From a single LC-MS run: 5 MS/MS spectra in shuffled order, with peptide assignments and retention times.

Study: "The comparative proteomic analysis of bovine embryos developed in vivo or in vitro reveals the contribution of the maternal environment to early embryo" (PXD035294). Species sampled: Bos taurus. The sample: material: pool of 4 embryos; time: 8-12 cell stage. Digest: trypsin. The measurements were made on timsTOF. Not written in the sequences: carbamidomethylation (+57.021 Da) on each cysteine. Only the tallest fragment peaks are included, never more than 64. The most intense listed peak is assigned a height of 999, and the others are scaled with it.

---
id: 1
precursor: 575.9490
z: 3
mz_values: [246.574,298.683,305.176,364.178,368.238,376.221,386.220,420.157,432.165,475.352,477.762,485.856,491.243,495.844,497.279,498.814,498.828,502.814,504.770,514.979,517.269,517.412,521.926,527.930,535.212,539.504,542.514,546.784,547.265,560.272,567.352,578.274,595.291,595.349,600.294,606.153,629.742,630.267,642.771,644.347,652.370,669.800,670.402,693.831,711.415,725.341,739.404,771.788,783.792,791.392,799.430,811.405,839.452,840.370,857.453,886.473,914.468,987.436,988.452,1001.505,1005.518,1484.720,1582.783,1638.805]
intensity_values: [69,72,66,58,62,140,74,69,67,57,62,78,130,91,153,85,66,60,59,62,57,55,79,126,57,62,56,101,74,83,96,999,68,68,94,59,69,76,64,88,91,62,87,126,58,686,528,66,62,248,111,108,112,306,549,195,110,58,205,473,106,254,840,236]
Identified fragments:
578.274: y6+
725.341: y7+
739.404: b7+
1001.505: b9+
840.370: y8+
1484.720: y13+
791.392: y14++
1638.805: y15+
886.473: b8+
497.279: b5+
376.221: y4+
491.243: y5+
527.930: y14+++
595.349: internal PVRLE
305.176: y3+
711.415: a7+
987.436: y9+
Best candidate: SGPVRLEFDFSDATGK
P(correct): 99%
RT: 63.9 min

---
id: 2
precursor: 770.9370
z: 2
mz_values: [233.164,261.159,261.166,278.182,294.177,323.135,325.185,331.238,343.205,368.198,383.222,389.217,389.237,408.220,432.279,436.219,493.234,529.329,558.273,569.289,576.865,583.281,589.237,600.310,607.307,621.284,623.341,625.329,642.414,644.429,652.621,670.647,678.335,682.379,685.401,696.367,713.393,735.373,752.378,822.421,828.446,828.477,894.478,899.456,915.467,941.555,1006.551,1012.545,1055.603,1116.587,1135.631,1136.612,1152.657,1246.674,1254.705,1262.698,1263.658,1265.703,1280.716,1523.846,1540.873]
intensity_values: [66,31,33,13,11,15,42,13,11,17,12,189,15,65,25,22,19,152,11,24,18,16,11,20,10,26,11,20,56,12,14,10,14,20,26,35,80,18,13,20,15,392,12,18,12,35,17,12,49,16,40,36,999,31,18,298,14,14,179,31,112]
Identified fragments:
1152.657: y11+
828.477: y8+
1262.698: y12-H2O+
389.217: b3+
1280.716: y12+
529.329: y5+
1540.873: p+
713.393: b6+
233.164: a2+
642.414: y6+
1055.603: y10+
325.185: internal PNI
1135.631: y11-NH3+
696.367: b6-NH3+
941.555: y9+
261.159: b2+
685.401: a6+
432.279: y4+
600.310: b5+
899.456: b8+
583.281: b5-NH3+
1263.658: b12-H2O+
1012.545: b9+
Best candidate: FIQPNIGELPTALK
P(correct): 99%
RT: 75.5 min

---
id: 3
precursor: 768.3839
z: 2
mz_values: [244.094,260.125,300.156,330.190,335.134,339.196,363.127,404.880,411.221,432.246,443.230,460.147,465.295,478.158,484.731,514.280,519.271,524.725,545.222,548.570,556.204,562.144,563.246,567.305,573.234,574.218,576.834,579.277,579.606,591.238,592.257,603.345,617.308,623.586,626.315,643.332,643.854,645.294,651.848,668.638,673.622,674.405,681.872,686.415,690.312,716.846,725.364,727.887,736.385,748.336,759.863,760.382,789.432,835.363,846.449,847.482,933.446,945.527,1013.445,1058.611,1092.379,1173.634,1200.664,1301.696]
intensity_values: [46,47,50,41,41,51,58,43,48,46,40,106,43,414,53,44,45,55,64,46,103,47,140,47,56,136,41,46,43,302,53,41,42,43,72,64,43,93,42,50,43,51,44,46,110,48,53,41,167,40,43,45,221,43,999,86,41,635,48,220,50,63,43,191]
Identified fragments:
846.449: y8+
945.527: y9+
478.158: b4+
591.238: b5+
789.432: y7+
1058.611: y10+
1301.696: y12+
736.385: p-CH4SO++
563.246: a5+
574.218: b5-NH3+
690.312: b6+
460.147: b4-H2O+
626.315: b6-CH4SO+
1173.634: y11+
363.127: b3+
573.234: b5-H2O+
244.094: internal QD
759.863: p-NH3++
335.134: a3+
933.446: b9+
603.345: y5+
Best candidate: SM(+15.99)QDLVGSVDDLLK
P(correct): 99%
RT: 75.9 min

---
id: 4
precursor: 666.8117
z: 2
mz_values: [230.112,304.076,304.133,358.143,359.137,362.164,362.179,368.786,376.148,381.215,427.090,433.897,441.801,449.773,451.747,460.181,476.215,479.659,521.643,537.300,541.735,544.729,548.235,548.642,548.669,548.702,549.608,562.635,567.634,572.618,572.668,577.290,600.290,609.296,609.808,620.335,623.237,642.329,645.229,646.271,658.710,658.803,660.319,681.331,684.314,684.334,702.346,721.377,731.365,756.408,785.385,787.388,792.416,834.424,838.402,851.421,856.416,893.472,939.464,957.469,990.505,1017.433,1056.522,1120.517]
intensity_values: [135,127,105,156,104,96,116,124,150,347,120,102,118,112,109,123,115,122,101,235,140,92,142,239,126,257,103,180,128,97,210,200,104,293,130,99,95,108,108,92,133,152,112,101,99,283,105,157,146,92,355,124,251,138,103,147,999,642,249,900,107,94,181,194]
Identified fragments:
856.416: y8+
957.469: y9+
893.472: y9-CH4SO+
785.385: y7+
381.215: y3+
609.296: y11++
684.334: y6+
792.416: y8-CH4SO+
939.464: y9-H2O+
537.300: y5+
1120.517: y10+
358.143: b3-H2O+
376.148: b3+
548.235: b5+
304.133: internal M(+15.99)VG
600.290: y11-H2O++
838.402: y8-H2O+
620.335: y6-CH4SO+
Best candidate: DPYTATM(+15.99)VGFSK
P(correct): 99%
RT: 41.4 min

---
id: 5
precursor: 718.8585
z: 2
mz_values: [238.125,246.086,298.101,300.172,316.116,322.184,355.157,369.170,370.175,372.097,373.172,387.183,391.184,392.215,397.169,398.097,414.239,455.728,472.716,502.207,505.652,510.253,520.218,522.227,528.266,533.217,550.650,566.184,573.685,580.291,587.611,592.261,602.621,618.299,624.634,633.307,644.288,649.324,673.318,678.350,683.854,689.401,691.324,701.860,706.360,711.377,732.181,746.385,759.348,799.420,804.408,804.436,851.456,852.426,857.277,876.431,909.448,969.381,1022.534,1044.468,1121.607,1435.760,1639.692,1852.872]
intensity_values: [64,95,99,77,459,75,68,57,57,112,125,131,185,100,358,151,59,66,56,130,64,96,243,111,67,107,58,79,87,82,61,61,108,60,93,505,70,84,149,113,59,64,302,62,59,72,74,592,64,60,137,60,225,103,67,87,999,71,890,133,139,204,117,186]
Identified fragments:
909.448: y7+
1022.534: y8+
746.385: y6+
633.307: y5+
316.116: b3+
397.169: b4-H2O+
691.324: b6+
520.218: y4+
391.184: y3+
673.318: b6-H2O+
1121.607: y9+
804.408: b7+
502.207: y4-H2O+
373.172: y3-H2O+
298.101: b3-H2O+
510.253: b5-H2O+
528.266: b5+
Best candidate: EGEVLYIIEEDK
P(correct): 99%
RT: 68.1 min